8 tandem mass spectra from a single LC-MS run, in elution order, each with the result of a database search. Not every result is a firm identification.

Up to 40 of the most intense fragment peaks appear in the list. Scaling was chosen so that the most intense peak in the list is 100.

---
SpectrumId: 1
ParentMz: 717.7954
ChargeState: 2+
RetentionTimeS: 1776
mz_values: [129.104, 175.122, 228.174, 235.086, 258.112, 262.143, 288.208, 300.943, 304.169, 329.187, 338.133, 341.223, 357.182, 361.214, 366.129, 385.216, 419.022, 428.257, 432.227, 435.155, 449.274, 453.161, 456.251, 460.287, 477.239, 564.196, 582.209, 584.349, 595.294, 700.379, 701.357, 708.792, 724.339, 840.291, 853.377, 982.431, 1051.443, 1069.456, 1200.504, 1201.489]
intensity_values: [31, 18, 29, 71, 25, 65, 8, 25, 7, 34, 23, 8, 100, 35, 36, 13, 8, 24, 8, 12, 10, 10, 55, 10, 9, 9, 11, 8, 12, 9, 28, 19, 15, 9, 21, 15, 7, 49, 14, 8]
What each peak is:
175.122 → y1 +R
304.169 → y2 +E
432.227 → y3 +Q
595.294 → y4 +Y
724.339 → y5 +E
853.377 → y6 +E
982.431 → y7 +E
1069.456 → y8 +S
1200.504 → y9 +M
235.086 → b2 +HN[Ammonia-loss]
366.129 → b3 +M
453.161 → b4 +S
582.209 → b5 +E
840.291 → b7 +EE
1051.443 → y8-H2O
435.155 → b4-H2O
564.196 → b5-H2O
338.133 → a3
708.792 → precursor-H2O++
Call: HN[Ammonia-loss]MSEEEYQER, 0.75
Precursor neutral mass: 1433.576 Da

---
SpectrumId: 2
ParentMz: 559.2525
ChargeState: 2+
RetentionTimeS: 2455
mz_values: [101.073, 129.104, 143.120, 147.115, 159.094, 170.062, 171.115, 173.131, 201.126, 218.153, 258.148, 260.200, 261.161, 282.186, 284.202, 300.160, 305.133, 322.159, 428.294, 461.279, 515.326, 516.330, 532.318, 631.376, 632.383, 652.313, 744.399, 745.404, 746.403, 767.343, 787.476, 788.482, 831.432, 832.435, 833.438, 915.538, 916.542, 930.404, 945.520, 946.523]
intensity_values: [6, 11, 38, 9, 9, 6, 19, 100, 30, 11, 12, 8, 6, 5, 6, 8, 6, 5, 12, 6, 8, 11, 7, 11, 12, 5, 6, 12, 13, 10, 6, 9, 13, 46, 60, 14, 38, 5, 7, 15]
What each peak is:
652.313 → y5
767.343 → y6 +D
930.404 → y7 +Y
322.159 → a2
159.094 → Imm-W
Call: WYDESFNR isolated at M+1, 0.70
Precursor neutral mass: 1116.490 Da (M+1 peak)

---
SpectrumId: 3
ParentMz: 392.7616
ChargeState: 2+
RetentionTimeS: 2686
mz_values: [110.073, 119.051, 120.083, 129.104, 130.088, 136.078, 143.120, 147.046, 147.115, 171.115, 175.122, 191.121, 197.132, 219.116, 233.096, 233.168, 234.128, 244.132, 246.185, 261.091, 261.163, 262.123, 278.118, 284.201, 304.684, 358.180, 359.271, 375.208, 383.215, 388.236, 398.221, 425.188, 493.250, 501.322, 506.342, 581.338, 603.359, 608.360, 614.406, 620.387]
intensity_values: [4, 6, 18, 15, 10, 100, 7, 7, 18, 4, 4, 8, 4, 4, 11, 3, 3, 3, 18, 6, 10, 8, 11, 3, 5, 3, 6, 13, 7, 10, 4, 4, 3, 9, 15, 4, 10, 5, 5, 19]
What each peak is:
175.122 → y1 +R
388.236 → y4 +AAA
501.322 → y5 +L
614.406 → y6 +L
171.115 → b2 +GL
284.201 → b3 +L
143.120 → a2
Call: GLLLAAAR, 0.60
Precursor neutral mass: 783.509 Da

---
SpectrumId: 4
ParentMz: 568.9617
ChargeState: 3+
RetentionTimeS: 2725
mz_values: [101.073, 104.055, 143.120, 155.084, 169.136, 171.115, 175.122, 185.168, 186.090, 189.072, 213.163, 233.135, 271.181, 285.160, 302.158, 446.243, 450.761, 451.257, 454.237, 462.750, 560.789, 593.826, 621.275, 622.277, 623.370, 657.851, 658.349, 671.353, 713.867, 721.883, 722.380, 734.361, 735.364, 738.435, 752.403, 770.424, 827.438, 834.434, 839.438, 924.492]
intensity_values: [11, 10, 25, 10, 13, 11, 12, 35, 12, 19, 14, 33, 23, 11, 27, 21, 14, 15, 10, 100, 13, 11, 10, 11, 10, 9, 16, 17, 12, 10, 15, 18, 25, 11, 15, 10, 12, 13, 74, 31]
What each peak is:
175.122 → y1 +R
450.761 → y8++
657.851 → y12++
721.883 → y13++ +Q
233.135 → a2
104.055 → Imm-M
658.349 → y12++ 13C
722.380 → y13++ 13C
Call: M[Oxidation]LQEAVDGLIDNGRR isolated at M+2, 0.20 / M[Oxidation]LQ[Deamidated]EAVDGLIDNGRR isolated at M+1, 0.10 / M[Oxidation]LQEAVDGLIDN[Deamidated]GRR isolated at M+1, 0.05
Precursor neutral mass: 1703.863 Da (M+2 peak)

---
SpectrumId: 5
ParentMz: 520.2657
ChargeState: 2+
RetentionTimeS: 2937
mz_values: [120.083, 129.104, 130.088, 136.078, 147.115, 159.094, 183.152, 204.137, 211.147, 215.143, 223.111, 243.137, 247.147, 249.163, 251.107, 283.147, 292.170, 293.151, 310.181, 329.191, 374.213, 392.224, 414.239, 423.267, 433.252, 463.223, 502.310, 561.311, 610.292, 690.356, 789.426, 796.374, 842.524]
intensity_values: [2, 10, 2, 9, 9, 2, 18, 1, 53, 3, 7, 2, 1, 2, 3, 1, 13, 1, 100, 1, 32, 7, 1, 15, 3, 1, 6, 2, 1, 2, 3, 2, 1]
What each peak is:
147.115 → y1 +K
204.137 → y2 +G
414.239 → y4 +LN[Ammonia-loss]
561.311 → y5 +F
690.356 → y6 +E
789.426 → y7 +V
251.107 → b2 +SY
129.104 → y1-H2O
130.088 → y1-NH3
223.111 → a2
120.083 → Imm-F
136.078 → Imm-Y
Call: SYVEFLN[Ammonia-loss]GK, 0.40
Precursor neutral mass: 1038.517 Da

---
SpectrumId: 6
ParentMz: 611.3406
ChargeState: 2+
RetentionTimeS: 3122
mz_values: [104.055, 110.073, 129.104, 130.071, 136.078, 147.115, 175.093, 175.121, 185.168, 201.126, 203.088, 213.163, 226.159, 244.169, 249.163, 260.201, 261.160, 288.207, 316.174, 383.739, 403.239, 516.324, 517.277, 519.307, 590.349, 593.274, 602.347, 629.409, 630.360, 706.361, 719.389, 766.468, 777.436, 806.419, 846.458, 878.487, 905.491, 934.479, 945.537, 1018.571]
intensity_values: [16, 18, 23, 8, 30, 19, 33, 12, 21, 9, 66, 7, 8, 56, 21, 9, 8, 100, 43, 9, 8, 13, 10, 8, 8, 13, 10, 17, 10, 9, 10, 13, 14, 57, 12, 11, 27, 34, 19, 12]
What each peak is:
175.121 → y1 +R
288.207 → y2 +L
403.239 → y3 +D
516.324 → y4 +L
629.409 → y5 +L
766.468 → y6 +H
383.739 → y6++
593.274 → b6
706.361 → b7 +L
934.479 → b9 +LD
110.073 → Imm-H
Call: [Glu->pyro-Glu]-EGVSTHLLDLR, 0.65
Precursor neutral mass: 1220.667 Da

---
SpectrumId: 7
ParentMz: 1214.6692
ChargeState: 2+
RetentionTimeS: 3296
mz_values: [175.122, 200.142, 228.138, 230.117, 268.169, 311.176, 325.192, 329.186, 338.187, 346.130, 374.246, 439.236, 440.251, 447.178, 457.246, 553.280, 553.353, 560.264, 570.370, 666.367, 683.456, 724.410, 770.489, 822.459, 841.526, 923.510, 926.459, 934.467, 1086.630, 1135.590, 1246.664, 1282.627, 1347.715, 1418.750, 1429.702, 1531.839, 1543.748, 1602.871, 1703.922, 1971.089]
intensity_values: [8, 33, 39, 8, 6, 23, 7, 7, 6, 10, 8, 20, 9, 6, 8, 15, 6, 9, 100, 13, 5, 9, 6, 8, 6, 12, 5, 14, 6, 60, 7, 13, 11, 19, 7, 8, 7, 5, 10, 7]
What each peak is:
374.246 → y3 +NLK
570.370 → y5 +PV
683.456 → y6 +I
770.489 → y7 +S
841.526 → y8 +A
1086.630 → y11 +SSA
1246.664 → y12 +C[Carbamidomethyl]
1347.715 → y13 +T
1418.750 → y14 +A
1531.839 → y15 +I
1602.871 → y16 +A
1703.922 → y17 +T
1971.089 → y20 +PAV
228.138 → b2 +NI
329.186 → b3 +T
457.246 → b4 +Q
724.410 → b7 +PAV
311.176 → b3-H2O
439.236 → b4-H2O
200.142 → a2
230.117 → internal TQ
268.169 → internal PAV
Call: NITQPAVTAIATC[Carbamidomethyl]SSAASIPVNLK isolated at M+1, 0.99
Mods: carbamidomethylation on C13 | Elemental formula: C104H179N29O35S | Bond coverage: 15 of 23 | Precursor neutral mass: 2427.324 Da (M+1 peak) | Order not fixed by the main ion series: N1-I2, P5-V7, S14-A16, P20-V21, N22-K24

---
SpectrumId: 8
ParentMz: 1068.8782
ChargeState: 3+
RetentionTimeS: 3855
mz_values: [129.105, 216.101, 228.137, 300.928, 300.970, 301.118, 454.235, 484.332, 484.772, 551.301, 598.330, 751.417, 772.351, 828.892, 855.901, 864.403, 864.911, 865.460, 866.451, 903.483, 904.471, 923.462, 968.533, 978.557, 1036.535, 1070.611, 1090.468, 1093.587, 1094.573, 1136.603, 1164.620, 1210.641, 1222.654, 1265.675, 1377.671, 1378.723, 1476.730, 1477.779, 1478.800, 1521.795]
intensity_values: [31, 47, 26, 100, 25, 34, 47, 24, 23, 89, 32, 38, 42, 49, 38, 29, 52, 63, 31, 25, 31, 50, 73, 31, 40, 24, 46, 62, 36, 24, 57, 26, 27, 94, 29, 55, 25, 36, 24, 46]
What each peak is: none
Call: no confident match
Precursor neutral mass: 3203.613 Da

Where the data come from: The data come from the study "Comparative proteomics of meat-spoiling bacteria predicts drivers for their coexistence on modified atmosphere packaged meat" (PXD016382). Recorded for this sample: material: bacterial cells; medium: meat simulation medium; time: exponential growth phase. Enzyme used for proteolysis: trypsin. Instrument and fragmentation method: Q Exactive HF-X, HCD.